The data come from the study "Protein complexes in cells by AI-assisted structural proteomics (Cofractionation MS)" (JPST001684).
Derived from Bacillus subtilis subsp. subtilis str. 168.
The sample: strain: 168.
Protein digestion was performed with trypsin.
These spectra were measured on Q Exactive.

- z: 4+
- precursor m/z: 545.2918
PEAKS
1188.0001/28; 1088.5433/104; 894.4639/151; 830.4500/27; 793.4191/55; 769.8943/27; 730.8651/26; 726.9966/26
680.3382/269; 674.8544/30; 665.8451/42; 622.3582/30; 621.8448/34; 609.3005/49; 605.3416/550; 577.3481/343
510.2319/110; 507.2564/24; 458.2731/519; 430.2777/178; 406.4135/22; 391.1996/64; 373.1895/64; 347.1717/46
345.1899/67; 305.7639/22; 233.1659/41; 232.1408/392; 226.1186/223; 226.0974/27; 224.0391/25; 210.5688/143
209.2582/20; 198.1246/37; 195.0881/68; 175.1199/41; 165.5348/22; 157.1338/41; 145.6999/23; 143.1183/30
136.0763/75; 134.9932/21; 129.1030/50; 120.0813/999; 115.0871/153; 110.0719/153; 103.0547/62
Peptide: RSTIFPQFIGHTIAVYDGR
Posterior probability: 0.99
Elemental formula: C100H152N28O27 | Calculated monoisotopic mass: 2177.1382 Da | Error: -0.0 ppm | Cleavages seen: 13 of 18 | From protein: Small ribosomal subunit protein uS19 (rpsS, P21476) | Neutral mass: 2177.138 Da
Labelled peaks: y1 175.1199, y2 232.1408, y3 347.1717, y4 510.2319, y5 609.3005, y6 680.3382, y7 793.4191, y8 894.4639, y10 1088.5433, y12 2+ 674.8544, b3 345.1899, b4 458.2731, b5 605.3416, b7 830.4500, y9-H2O 2+ 507.2564, y12-H2O 2+ 665.8451, a4 430.2777, a5 577.3481, internal GH 195.0881, internal PQ-CO 198.1246, internal PQ 226.1186, internal FPQ 373.1895, H immonium 110.0719, F immonium 120.0813, Y immonium 136.0763